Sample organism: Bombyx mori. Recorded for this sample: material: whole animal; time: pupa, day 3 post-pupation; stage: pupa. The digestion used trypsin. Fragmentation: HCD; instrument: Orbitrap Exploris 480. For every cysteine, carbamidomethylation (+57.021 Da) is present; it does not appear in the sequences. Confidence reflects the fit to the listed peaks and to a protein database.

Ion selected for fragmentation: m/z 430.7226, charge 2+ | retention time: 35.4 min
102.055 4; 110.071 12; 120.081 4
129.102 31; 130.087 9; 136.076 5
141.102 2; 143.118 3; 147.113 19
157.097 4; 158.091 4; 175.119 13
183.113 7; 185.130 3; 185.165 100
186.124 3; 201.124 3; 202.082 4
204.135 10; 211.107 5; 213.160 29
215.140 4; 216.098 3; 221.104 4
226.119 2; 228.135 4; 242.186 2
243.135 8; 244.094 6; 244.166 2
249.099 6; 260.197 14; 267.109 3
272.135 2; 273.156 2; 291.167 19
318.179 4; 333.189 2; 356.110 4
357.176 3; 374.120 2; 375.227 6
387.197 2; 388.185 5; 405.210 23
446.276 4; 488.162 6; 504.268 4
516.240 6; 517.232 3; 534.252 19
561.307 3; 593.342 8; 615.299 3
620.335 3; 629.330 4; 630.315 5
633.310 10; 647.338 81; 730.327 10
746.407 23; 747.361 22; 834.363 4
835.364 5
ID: LNEEDLK
Confidence in the match: almost certain
Modifications: none
Elemental formula: C36H61N9O15
Monoisotopic mass: 859.4287 Da
Precursor mass error: +2.2 ppm
Intensity explained: 23%
Protein match: Eukaryotic translation initiation factor 3 subunit A (A0A8R2APM8)
Residues: 660-666
Organism: Bombyx mori
Labelled peaks: 102.055 is E immonium | 129.102 is y_1-H2O+ | 130.087 is y_1-NH3+ | 147.113 is y_1+ | 211.107 is b_2-NH3+ | 228.135 is b_2+ | 242.186 is y_2-H2O+ | 260.197 is y_2+ | 357.176 is b_3+ | 375.227 is y_3+ | 504.268 is y_4+ | 615.299 is y_5-H2O+ | 633.310 is y_5+ | 730.327 is y_6-NH3+ | 747.361 is y_6+